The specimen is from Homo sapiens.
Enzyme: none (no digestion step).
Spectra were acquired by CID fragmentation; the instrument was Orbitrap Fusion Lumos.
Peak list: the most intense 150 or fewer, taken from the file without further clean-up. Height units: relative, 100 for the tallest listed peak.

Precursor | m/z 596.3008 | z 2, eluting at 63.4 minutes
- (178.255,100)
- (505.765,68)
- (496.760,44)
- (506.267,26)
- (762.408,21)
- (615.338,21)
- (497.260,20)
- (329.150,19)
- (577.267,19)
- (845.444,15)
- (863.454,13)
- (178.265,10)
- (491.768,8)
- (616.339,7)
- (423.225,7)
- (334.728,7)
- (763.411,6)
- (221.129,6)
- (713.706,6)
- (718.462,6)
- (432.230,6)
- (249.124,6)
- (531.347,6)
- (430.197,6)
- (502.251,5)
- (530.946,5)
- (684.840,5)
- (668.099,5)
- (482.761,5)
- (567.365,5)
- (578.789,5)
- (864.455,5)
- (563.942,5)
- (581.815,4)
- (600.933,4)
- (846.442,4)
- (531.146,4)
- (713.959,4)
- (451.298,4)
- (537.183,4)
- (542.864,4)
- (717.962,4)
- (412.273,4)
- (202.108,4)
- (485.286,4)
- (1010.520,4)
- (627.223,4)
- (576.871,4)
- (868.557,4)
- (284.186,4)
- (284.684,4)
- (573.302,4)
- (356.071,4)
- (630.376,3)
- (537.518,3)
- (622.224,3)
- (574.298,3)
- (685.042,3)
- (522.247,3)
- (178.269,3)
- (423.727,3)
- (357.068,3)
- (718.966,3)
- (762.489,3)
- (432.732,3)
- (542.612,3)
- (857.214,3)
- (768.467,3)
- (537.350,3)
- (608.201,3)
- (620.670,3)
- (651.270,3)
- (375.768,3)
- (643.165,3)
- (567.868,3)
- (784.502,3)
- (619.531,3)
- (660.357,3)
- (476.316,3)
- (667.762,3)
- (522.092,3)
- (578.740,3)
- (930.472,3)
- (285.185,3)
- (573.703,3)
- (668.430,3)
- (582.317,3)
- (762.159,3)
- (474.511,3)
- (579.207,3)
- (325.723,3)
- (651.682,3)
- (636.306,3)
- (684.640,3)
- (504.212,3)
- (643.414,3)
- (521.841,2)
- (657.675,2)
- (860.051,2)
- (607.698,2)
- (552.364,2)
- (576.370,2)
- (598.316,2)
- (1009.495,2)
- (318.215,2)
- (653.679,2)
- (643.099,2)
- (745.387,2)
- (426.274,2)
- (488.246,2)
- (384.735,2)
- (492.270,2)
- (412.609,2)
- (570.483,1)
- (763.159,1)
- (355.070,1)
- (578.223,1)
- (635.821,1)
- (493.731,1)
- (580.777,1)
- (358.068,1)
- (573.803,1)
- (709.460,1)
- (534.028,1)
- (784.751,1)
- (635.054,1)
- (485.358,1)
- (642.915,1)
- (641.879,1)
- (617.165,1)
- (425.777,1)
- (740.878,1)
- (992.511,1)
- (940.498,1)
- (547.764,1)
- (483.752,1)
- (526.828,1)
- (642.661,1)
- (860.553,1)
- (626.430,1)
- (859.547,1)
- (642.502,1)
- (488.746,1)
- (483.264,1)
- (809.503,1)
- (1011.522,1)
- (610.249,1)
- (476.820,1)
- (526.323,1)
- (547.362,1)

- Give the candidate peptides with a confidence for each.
  NHHLLFTFY - near certain, 99%

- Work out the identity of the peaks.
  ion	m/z
y2	329.15
b7-H2O^2+	423.23
b7-H2O^2+ M+1	423.73
y3	430.20
b7^2+	432.23
b7^2+ M+1	432.73
b8-H2O^2+	496.76
b8-H2O^2+ M+1	497.26
b4	502.25
b8^2+	505.77
b8^2+ M+1	506.27
y4	577.27
b5-NH3	598.32
b5	615.34
b5 M+1	616.34
b6	762.41
b6 M+1	763.41
b7-H2O	845.44
b7-H2O M+1	846.44
b7	863.45
b7 M+1	864.46
y7	940.50
b8-H2O	992.51
b8	1010.52
b8 M+1	1011.52

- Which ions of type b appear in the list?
  b4, b5, b6, b7 and b8.

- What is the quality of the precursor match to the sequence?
  A theoretical m/z of 596.3009 puts the error at -0.2 ppm.